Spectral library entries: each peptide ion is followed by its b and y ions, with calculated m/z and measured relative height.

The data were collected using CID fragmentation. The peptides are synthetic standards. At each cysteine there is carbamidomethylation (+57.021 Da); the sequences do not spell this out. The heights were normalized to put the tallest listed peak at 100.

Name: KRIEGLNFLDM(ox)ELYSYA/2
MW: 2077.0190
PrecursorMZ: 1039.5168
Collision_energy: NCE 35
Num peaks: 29
398.287 1 b3
503.214 4 y4
527.330 10 b4
584.352 2 b5
593.833 2 b10++
616.298 3 y5
697.436 10 b6
731.872 7 b12++
745.340 1 y6
788.414 13 b13++
811.478 15 b7
869.945 62 b14++
892.376 12 y7
913.461 25 b15++
958.547 15 b8
975.469 5 y16++
994.993 86 b16++
1007.403 100 y8
1071.631 26 b9
1120.487 1 y9
1186.658 60 b10
1267.555 2 y10
1333.693 5 b11
1381.598 2 y11
1462.736 10 b12
1551.704 2 y13
1575.820 13 b13
1738.883 3 b14
1949.931 1 y16

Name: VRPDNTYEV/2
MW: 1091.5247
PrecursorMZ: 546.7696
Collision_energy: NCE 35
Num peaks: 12
247.129 6 y2
256.177 9 b2
410.192 6 y3
423.709 7 b7++
468.257 1 b4
488.230 100 b8++
511.240 2 y4
582.299 3 b5
683.347 7 b6
837.362 13 y7
846.410 29 b7
975.453 13 b8

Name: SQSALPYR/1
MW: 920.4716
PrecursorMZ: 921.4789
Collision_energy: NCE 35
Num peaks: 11
303.130 11 b3
338.182 19 y2
374.167 26 b4
435.235 100 y3
487.251 33 b5
548.319 37 y4
584.304 4 b6
619.356 63 y5
706.388 48 y6
747.367 7 b7
834.447 11 y7

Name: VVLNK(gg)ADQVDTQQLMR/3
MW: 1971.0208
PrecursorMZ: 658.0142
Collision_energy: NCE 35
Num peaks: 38
199.144 11 b2
274.155 1 y4++
306.159 18 y2
312.228 7 b3
338.184 2 y5++
388.708 6 y6++
419.243 15 y3
426.271 6 b4
427.740 3 b7++
446.221 5 y7++
491.769 14 b8++
495.755 13 y8++
541.304 33 b9++
547.302 24 y4
559.785 11 y9++
598.817 13 b10++
617.298 9 y10++
649.341 34 b11++
652.817 1 y11++
668.409 11 b5
675.361 15 y5
713.370 11 b12++
739.446 13 b6
773.886 9 y12++
776.408 19 y6
777.400 15 b13++
830.907 29 y13++
833.942 31 b14++
854.473 9 b7
887.449 100 y14++
891.435 58 y7
899.462 21 b15++
936.983 11 y15++
982.532 10 b8
990.504 8 y8
1081.600 7 b9
1118.562 1 y9
1196.627 3 b10

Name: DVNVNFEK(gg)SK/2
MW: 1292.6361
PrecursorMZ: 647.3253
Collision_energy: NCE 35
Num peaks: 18
215.103 9 b2
234.145 6 y2
329.146 34 b3
428.214 21 b4
476.283 14 y3
483.256 3 y7++
540.278 58 y8++
542.257 5 b5
589.812 8 y9++
605.325 23 y4
689.325 9 b6
752.394 29 y5
818.368 4 b7
866.437 100 y6
965.505 21 y7
1060.506 6 b8
1079.548 14 y8
1147.538 3 b9

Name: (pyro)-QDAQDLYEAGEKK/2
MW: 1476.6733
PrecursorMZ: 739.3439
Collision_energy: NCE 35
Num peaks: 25
227.066 1 b2
275.208 14 y2
298.103 13 b3
404.250 5 y3
412.711 1 y7++
426.162 12 b4
461.272 19 y4
469.253 2 y8++
526.767 6 y9++
532.309 41 y5
541.189 100 b5
590.796 7 y10++
626.314 55 y11++
654.273 31 b6
661.352 33 y6
666.291 3 b12++
817.336 11 b7
824.415 73 y7
937.499 56 y8
946.379 3 b8
1017.416 4 b9
1052.526 38 y9
1074.438 9 b10
1203.480 6 b11
1331.575 7 b12

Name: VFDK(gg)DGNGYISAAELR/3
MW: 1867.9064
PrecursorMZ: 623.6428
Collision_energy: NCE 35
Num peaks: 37
247.144 5 b2
288.203 8 y2
323.680 4 y6++
362.171 8 b3
380.222 13 y7++
417.246 11 y3
445.704 2 b7++
461.753 2 y8++
474.215 3 b8++
488.283 38 y4
490.264 5 y9++
547.285 27 y10++
555.746 22 b9++
559.320 28 y5
575.796 3 y11++
604.309 21 b4
612.288 44 b10++
633.310 2 y12++
646.352 100 y6
655.804 5 b11++
691.323 9 b12++
719.336 4 b5
726.841 3 b13++
754.379 4 y13++
759.436 51 y7
776.357 7 b6
791.363 6 b14++
811.892 38 y14++
847.905 2 b15++
885.426 5 y15++
890.400 3 b7
922.499 2 y8
947.422 3 b8
979.521 2 y9
1093.564 3 y10
1110.485 12 b9
1223.569 2 b10

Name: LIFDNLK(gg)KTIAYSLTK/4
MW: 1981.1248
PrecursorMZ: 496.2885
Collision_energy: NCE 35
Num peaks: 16
227.175 6 b2
306.174 2 y5++
361.245 1 y3
448.277 5 y4
457.938 2 b11+++
460.613 1 y11+++
512.805 1 y9++
585.993 100 y14+++
594.343 2 b9++
603.314 2 b5
611.340 6 y5
612.680 2 b15+++
623.688 10 y15+++
633.874 5 y10++
682.377 9 y6
686.403 2 b11++

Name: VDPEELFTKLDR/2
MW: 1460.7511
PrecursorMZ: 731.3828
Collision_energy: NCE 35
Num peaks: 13
403.230 2 y3
511.287 2 y8++
531.325 2 y4
624.335 100 y10++
632.373 3 y5
681.849 5 y11++
683.325 2 b6
779.441 6 y6
830.393 1 b7
892.525 4 y7
1021.568 4 y8
1247.663 2 y10
1287.647 2 b11

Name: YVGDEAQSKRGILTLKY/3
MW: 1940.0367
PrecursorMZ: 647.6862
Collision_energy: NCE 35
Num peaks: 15
263.139 7 b2
310.176 2 y2
435.187 2 b4
589.866 2 y10++
689.414 6 y12++
709.375 2 b13++
750.476 20 y6
753.936 13 y13++
759.899 2 b14++
807.497 6 y7
811.449 4 y14++
816.441 21 b15++
839.960 100 y15++
880.489 24 b16++
889.494 13 y16++